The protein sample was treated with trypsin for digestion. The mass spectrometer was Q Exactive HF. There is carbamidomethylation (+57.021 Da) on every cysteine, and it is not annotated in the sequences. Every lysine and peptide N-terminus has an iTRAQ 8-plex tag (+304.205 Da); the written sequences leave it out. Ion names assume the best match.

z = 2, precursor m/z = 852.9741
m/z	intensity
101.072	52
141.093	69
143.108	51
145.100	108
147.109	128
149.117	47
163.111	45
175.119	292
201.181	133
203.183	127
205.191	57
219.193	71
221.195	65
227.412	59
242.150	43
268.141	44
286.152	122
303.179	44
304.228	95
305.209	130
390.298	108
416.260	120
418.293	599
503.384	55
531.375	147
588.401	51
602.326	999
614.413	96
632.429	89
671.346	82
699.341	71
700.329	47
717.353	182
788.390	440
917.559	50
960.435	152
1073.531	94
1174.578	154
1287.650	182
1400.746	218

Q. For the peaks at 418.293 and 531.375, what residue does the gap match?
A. A difference of 113.082 is observed; it matches leucine or isoleucine (L/I), residue mass 113.084.

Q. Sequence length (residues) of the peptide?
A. It has 13 residues.

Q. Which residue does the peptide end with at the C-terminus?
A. R = arginine.

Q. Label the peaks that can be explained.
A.
ion	m/z
y_5	602.326
b_1	418.293
y_7	788.390
y_1	175.119
y_12	1287.650
y_6	717.353
y_11	1174.578
y_9	960.435
b_2	531.375
y_2-NH3	286.152
y_3	416.260
a_1	390.298
b_3-H2O	614.413
y_10	1073.531
b_3	632.429
y_6-H2O	699.341
a_2	503.384
Q immonium	101.072
b_6	917.559
y_6-NH3	700.329
y_2	303.179
int IQ	242.150

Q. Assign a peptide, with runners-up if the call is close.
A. LLTIGDAN(+0.98)GEIQR
How sure: 99%

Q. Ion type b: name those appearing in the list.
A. b1, b2, b3 and b6.

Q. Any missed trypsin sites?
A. No missed sites.

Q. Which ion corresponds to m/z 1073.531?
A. At m/z 1073.531 the ion is y_10, which denotes the last 10 residues (IGDANGEIQR), charge 1+.